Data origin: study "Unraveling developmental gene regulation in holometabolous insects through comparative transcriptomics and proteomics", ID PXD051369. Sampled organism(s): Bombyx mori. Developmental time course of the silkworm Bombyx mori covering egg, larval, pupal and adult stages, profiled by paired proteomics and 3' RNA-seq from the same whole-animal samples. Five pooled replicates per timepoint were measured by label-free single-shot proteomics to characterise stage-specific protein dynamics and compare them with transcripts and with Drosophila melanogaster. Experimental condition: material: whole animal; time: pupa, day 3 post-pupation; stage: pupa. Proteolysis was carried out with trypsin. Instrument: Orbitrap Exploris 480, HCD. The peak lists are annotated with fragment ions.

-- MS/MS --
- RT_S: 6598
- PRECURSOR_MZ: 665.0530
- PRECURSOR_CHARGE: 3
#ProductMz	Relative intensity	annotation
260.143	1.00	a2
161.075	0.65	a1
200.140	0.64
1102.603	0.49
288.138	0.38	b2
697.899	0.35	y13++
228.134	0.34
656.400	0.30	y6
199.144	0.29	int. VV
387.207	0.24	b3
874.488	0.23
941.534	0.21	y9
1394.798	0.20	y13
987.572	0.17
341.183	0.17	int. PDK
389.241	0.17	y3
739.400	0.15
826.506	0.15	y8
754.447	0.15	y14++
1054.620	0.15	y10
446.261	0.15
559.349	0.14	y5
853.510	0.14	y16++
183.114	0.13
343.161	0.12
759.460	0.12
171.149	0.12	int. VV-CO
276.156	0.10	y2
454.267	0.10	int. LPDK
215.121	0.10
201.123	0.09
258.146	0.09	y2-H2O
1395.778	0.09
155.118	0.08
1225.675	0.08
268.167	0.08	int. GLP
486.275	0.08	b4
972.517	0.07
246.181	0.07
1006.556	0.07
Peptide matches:
1. [Carbamidomethyl]-MVVVLPDKIDGLPAVLEK	toss-up
2. M[Carbamidomethyl]VVVLPDKIDGLPAVLEK	long shot
Observed mass: 1992.137 Da